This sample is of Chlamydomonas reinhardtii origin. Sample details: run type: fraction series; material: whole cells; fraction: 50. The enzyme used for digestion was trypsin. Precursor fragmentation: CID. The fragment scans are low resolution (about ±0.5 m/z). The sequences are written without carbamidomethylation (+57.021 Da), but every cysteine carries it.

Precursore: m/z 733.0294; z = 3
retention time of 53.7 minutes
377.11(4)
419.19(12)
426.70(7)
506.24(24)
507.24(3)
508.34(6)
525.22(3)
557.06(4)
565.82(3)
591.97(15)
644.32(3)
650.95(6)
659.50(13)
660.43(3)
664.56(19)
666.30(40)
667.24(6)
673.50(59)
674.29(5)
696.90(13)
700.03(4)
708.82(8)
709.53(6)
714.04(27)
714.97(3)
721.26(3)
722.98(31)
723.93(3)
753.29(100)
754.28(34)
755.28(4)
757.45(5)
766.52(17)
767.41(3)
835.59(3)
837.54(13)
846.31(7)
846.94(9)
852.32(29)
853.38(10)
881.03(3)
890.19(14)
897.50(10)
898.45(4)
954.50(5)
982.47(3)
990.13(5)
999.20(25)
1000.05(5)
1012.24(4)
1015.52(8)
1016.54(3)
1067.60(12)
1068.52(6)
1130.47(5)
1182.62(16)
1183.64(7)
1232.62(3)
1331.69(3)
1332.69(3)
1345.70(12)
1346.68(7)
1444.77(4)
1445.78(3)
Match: TVAFLHEVGLDYVSCSPFR (confidence 0.99)
Chemical formula: C100H149N25O29S
Mass error: -0.5 ppm
Matched intensity: 83%
Bond coverage: 9 of 18
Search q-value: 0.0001
Organism: Chlamydomonas reinhardtii
Observed mass: 2196.066 Da
Stretches of unproven order: T1-V2, A3-V8, S16-R19
Fragment ions: y(4)+ 506.24, y(5)+ 666.30, y(6)+ 753.29, y(7)+ 852.32, y(7)++ 426.70, y(8)+ 1015.52, y(8)++ 508.34, y(9)+ 1130.47, y(9)++ 565.82, y(11)++ 650.95, y(17)++ 999.20, b(8)+ 897.50, b(9)+ 954.50, b(10)+ 1067.60, b(11)+ 1182.62, b(11)++ 591.97, b(12)+ 1345.70, b(12)++ 673.50, b(13)+ 1444.77, b(13)++ 722.98, b(14)++ 766.52, b(15)++ 846.31, b(12)-H2O++ 664.56, b(13)-H2O++ 714.04, b(15)-H2O++ 837.54, y(3)+ or b(4)+ 419.19, y(15)++ or b(16)++ 890.19, y(4)+ 13C 507.24, y(5)+ 13C 667.24, y(6)+ 13C 754.28, y(7)+ 13C 853.38, b(8)+ 13C 898.45, y(8)+ 13C 1016.54, b(10)+ 13C 1068.52, b(11)+ 13C 1183.64, b(12)+ 13C 1346.68, b(13)+ 13C 1445.78